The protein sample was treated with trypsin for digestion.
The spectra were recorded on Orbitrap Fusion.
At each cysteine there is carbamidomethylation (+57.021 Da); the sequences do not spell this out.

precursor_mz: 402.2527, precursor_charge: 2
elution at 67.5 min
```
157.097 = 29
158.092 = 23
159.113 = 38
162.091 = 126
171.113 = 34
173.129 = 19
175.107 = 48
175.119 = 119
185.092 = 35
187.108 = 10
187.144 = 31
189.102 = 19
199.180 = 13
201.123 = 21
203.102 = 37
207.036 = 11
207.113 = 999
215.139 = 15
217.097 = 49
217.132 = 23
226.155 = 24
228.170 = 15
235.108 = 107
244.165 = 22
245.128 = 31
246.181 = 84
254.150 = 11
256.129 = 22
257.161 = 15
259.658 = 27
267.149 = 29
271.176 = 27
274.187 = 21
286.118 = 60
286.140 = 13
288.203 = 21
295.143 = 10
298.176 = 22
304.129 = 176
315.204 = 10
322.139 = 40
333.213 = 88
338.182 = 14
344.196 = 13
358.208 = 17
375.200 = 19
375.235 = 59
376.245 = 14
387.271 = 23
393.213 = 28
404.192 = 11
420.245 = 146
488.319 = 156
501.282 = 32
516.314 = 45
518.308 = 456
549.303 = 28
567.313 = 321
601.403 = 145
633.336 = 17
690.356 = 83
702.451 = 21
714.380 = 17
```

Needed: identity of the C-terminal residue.
Arginine, R.

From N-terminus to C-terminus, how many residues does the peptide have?
The peptide is 7 residues long.

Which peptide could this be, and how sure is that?
TTILSIR, 0.99

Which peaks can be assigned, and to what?
488.319 (y4+), 601.403 (y5+), 175.119 (y1+), 375.235 (y3+), 175.107 (a2+), 203.102 (b2+), 185.092 (b2-H2O+), 271.176 (y2-NH3+), 158.092 (y1-NH3+), 298.176 (b3-H2O+), 702.451 (y6+), 288.203 (y2+), 358.208 (y3-NH3+)
Probable co-eluting peptide: IGDPFVR, charge 2, m/z 402.22; its peaks: 171.113 (b2+), 274.187 (y2+), 286.140 (b3+), 518.308 (y4+), 633.336 (y5+), 690.356 (y6+)